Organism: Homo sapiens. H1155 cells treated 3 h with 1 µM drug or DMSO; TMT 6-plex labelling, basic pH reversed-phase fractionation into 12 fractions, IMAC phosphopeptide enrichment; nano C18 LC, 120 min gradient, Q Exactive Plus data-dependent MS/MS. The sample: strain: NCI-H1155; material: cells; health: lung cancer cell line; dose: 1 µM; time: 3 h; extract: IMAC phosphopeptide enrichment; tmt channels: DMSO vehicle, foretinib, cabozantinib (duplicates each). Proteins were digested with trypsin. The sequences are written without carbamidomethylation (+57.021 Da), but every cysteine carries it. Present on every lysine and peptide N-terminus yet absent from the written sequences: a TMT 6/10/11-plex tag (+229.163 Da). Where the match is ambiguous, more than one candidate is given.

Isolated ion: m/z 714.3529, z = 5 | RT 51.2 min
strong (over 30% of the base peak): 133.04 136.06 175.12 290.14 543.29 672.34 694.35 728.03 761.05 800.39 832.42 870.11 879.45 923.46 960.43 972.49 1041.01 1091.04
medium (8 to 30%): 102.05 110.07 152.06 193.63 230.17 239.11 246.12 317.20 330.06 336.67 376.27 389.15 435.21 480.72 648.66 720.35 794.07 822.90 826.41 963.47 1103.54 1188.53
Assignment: SPEEQCLDVVTHWIQEGEEGRPKDDR (prob. 99%)
Mods: only the fixed ones
Formula: C146[13C]8H241N41[15N]2O52S
Precursor error: -5.2 ppm
Share of listed intensity explained: 77%
Source protein: Urokinase plasminogen activator surface receptor (PLAUR, Q03405)
Organism: Homo sapiens
Precursor neutral mass: 3566.728 Da
Residues the ladder does not order: P2-E3, Q15-E16, G17-D24
Marked peaks: {"102.05": "imm. E", "110.07": "imm. H", "133.04": "imm. C(cam)", "175.12": "y(1)", "230.17": "cleaved tag", "239.11": "internal TH", "290.14": "y(2)", "317.20": "b(1)", "389.15": "internal CLD", "543.29": "b(3)", "648.66": "y(14)+++", "672.34": "b(4)", "694.35": "y(10)++", "728.03": "y(16)+++", "761.05": "y(17)+++", "794.07": "y(18)+++", "800.39": "b(5)", "822.90": "y(12)++", "832.42": "y(19)+++", "870.11": "y(20)+++", "879.45": "y(13)++", "923.46": "y(21)+++", "960.43": "b(6)", "972.49": "y(14)++", "1041.01": "y(15)++", "1188.53": "b(8)"}